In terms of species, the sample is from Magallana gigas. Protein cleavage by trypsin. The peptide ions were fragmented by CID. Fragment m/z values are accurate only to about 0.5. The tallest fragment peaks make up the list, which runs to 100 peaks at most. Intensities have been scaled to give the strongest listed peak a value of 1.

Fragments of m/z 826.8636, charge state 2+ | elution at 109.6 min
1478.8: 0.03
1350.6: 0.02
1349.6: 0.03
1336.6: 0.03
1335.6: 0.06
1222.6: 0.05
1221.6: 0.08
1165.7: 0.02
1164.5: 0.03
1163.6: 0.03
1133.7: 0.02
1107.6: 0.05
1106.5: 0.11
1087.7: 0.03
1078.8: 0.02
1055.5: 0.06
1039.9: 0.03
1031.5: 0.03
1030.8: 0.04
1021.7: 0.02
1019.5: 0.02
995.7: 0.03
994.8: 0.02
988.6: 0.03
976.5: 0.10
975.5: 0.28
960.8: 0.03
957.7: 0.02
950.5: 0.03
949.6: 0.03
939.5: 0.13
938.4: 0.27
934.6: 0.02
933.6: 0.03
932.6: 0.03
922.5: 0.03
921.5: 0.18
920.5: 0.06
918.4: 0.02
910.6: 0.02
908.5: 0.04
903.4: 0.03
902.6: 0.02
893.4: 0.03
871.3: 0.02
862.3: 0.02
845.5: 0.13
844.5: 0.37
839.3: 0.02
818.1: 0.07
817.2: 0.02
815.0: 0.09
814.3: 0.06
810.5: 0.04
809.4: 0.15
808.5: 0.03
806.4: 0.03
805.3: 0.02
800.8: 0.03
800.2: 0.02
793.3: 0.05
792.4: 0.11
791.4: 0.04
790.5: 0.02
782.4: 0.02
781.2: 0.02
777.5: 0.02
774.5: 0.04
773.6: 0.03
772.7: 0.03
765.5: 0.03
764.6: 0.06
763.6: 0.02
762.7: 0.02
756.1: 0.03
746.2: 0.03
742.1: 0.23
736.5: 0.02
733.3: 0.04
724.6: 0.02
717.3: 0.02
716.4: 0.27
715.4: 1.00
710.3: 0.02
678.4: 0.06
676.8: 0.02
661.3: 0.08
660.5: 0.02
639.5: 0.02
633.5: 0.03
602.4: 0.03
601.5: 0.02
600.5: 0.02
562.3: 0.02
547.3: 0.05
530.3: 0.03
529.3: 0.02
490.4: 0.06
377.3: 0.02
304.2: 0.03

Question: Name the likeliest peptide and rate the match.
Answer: VAFNDMMEPQWER
Certainty: confident, 99%

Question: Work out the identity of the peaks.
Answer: [(304.2, "y2"), (490.4, "y3"), (529.3, "b5-H2O"), (530.3, "b5-NH3"), (547.3, "b5"), (661.3, "b6-NH3"), (678.4, "b6"), (715.4, "y5"), (716.4, "y5 iso1"), (742.1, "y11^2+"), (791.4, "b7-H2O"), (792.4, "b7-NH3"), (793.3, "b7-NH3 iso1"), (809.4, "b7"), (810.5, "b7 iso1"), (844.5, "y6"), (845.5, "y6 iso1"), (920.5, "b8-H2O"), (921.5, "b8-NH3"), (922.5, "b8-NH3 iso1"), (938.4, "b8"), (939.5, "b8 iso1"), (975.5, "y7"), (976.5, "y7 iso1"), (1106.5, "y8"), (1107.6, "y8 iso1"), (1163.6, "b10"), (1221.6, "y9"), (1222.6, "y9 iso1"), (1335.6, "y10"), (1336.6, "y10 iso1"), (1349.6, "b11"), (1350.6, "b11 iso1"), (1478.8, "b12")]

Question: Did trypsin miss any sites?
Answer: None were missed.